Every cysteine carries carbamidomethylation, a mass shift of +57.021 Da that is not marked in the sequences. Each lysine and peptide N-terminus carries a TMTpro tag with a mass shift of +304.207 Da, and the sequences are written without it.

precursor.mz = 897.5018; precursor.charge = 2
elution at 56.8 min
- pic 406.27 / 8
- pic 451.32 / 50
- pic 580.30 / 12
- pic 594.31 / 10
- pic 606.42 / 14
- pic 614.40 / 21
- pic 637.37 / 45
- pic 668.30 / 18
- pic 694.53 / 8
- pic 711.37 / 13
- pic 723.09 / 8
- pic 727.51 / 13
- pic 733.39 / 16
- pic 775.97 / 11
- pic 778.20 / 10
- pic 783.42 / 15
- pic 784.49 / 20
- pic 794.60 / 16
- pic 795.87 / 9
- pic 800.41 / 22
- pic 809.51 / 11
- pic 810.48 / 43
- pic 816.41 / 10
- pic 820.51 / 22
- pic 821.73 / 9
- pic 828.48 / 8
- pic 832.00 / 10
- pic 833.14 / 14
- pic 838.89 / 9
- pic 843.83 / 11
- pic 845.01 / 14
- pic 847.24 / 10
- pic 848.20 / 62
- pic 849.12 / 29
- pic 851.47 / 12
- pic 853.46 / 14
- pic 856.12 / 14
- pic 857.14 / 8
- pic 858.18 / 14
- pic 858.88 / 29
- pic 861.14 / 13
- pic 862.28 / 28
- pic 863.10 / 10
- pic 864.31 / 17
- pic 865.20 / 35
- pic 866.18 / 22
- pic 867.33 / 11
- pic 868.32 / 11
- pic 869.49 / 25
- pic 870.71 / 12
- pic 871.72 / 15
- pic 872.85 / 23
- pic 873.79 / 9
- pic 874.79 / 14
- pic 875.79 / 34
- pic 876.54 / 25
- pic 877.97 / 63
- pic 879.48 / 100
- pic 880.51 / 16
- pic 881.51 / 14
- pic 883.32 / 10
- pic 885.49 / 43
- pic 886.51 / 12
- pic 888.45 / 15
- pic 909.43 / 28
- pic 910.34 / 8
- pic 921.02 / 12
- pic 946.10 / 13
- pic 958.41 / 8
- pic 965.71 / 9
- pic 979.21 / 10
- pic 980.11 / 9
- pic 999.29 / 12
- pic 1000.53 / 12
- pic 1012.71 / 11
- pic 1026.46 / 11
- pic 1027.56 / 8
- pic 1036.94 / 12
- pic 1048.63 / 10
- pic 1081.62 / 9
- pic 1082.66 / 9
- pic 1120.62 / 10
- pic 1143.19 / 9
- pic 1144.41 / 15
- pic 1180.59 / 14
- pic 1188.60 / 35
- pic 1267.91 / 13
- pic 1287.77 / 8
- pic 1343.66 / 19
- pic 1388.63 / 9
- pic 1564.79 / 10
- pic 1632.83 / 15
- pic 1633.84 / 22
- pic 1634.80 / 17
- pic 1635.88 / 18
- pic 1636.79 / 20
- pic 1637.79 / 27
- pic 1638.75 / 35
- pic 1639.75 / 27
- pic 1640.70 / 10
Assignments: 451.32 [y1], 614.40 [y2], 727.51 [y3], 828.48 [y4], 885.49 [y5], 1000.53 [y6], 1188.60 [y8], 1287.77 [y9], 1388.63 [y10], 406.27 [b1], 606.42 [b3], 909.43 [b6], 1180.59 [b9], 1343.66 [b10], 810.48 [y4-H2O], 888.45 [prec-H2O++], 886.51 [y5 13C], 910.34 [b6 13C]
Hits:
#1 TTVGMDGTLYK - confident, 99%
Chemical formula: C67[13C]14H134N14[15N]4O24S; Cleavages seen: 9 of 10; From protein: Hexokinase HKDC1 (HKDC1, Q2TB90); Position in protein: 408-418; Organism: Homo sapiens; Observed mass: 1792.989 Da

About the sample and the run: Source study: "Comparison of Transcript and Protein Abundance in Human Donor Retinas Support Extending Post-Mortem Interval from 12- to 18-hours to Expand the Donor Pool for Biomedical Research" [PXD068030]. The sample derives from Homo sapiens. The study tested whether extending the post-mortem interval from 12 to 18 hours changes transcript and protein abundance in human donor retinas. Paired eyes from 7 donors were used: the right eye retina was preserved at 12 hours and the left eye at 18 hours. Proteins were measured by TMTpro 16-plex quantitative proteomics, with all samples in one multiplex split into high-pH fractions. The sample: material: retina (macular punch inferior to fovea); mixed in multiplex: post-mortem interval 12 h and 18 h, 7 donors; fraction: high pH fraction 25% acetonitrile. Digestion was done with trypsin. Spectra were acquired by CID fragmentation; the instrument was Orbitrap Eclipse. Fragments were measured at unit resolution, so match them within 0.5 m/z.